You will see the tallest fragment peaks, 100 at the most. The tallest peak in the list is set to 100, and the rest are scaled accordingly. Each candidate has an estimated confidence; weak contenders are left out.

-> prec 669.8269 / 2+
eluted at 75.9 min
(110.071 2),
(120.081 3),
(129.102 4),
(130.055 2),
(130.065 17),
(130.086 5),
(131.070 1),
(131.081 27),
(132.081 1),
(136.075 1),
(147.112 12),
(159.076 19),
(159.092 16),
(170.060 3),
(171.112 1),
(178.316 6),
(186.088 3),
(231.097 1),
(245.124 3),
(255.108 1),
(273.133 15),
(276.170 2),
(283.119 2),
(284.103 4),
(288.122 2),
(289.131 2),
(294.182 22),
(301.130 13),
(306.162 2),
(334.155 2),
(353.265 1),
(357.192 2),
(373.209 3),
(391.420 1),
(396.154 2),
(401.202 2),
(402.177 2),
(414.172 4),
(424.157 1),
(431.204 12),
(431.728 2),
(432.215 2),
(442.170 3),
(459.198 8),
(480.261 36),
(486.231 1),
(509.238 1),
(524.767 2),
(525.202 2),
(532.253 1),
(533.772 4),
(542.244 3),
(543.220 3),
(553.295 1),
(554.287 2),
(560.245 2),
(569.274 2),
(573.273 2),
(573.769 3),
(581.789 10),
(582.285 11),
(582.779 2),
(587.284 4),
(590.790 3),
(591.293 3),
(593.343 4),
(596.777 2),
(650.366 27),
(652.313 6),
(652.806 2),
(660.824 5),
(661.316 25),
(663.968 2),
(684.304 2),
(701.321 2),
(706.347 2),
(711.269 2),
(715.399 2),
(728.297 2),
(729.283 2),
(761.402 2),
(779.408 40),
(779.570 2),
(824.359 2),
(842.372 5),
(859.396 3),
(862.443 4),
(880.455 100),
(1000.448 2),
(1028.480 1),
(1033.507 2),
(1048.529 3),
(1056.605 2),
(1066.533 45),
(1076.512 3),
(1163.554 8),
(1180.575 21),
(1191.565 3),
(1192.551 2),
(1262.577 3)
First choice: SANWTEGIWFK, confident
Modified residues: none
Elemental formula: C64H87N15O17
Monoisotopic mass: 1337.6404 Da
Mass error: -0.9 ppm
Cleavages seen: 9 of 10
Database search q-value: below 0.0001
Cleavage: one end was not made by the enzyme
Peak annotations: 120.081 is F immonium; 129.102 is y1-H2O; 130.086 is y1-NH3; 131.081 is a2; 147.112 is y1; 159.076 is b2; 159.092 is W immonium; 171.112 is GI internal; 186.088 is AN internal; 231.097 is TE internal; 245.124 is a3; 255.108 is b3-H2O; 273.133 is NW-CO internal; 276.170 is y2-H2O; 294.182 is y2; 301.130 is NW internal; 306.162 is WF-CO internal; 334.155 is WF internal; 357.192 is GIW internal; 401.202 is TEGI internal; 402.177 is NWT internal; 431.204 is a4; 431.728 is y7-H2O(2+); 432.215 is y7-NH3(2+); 442.170 is b4-NH3; 459.198 is b4; 480.261 is y3; 486.231 is EGIW internal; 524.767 is y8-H2O(2+); 532.253 is a5; 533.772 is y8(2+); 543.220 is b5-NH3; 560.245 is b5; 581.789 is y9-H2O(2+); 582.285 is y9-NH3(2+); 590.790 is y9(2+); 591.293 is y9(2+)+i; 593.343 is y4; 650.366 is y5; 660.824 is prec-H2O(2+); 661.316 is prec-NH3(2+); 728.297 is b7-H2O; 729.283 is b7-NH3; 761.402 is y6-H2O; 779.408 is y6; 842.372 is b8-NH3; 859.396 is b8; 862.443 is y7-H2O; 880.455 is y7; 1048.529 is y8-H2O; 1066.533 is y8; 1163.554 is y9-NH3; 1180.575 is y9; 1192.551 is b10

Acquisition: Species in the dataset: Yarrowia lipolytica and Rhodotorula toruloides. Experimental condition: strain: IFO0880; material: cells; method: label-free data-dependent acquisition, Orbitrap Fusion Lumos. For digestion, trypsin was used. Tandem mass spectra were obtained by HCD.